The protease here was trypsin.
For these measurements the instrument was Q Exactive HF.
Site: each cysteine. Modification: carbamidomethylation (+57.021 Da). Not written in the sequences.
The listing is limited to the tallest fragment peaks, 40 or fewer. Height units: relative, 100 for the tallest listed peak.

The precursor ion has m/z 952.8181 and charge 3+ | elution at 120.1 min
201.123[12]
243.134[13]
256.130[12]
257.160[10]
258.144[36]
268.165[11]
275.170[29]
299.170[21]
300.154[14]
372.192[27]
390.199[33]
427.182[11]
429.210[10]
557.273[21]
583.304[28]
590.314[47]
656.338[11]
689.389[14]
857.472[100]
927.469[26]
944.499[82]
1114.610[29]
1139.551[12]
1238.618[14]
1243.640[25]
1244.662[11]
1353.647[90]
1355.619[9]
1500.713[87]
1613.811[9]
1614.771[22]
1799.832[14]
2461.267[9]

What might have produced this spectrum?
#1 (pyro)-QFLGQVDRPDVDFIEGLSPAVSIDQK	0.99

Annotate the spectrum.
| m/z | ion |
|---|---|
| 275.170 | y2+ |
| 390.199 | y3+ |
| 590.314 | y5+ |
| 689.389 | y6+ |
| 857.472 | y8+ |
| 944.499 | y9+ |
| 1114.610 | y11+ |
| 1243.640 | y12+ |
| 372.192 | b3+ |
| 429.210 | b4+ |
| 557.273 | b5+ |
| 656.338 | b6+ |
| 927.469 | b8+ |
| 1139.551 | b10+ |
| 1238.618 | b11+ |
| 1353.647 | b12+ |
| 1500.713 | b13+ |
| 1613.811 | b14+ |
| 257.160 | y2-H2O+ |
| 258.144 | y2-NH3+ |
| 201.123 | internal LS |
| 243.134 | internal IE |
| 256.130 | internal SPA |
| 268.165 | internal PAV |
| 299.170 | internal LGQ |
| 300.154 | internal IEG |
| 427.182 | internal PDVD |

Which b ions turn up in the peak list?
b3, b4, b5, b6, b8, b10, b11, b12, b13 and b14.

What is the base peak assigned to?
That's y8+ at m/z 857.472, in other words the last 8 residues (PAVSIDQK), charge 1+.

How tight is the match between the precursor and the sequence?
With a calculated m/z of 952.8187, the error comes to -0.6 ppm.

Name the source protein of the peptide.
UvrABC system protein A (uvrA, A0A4Y3QQN8, Microbacterium testaceum), residues 80 to 105; it is shared, with other genes numbering 1.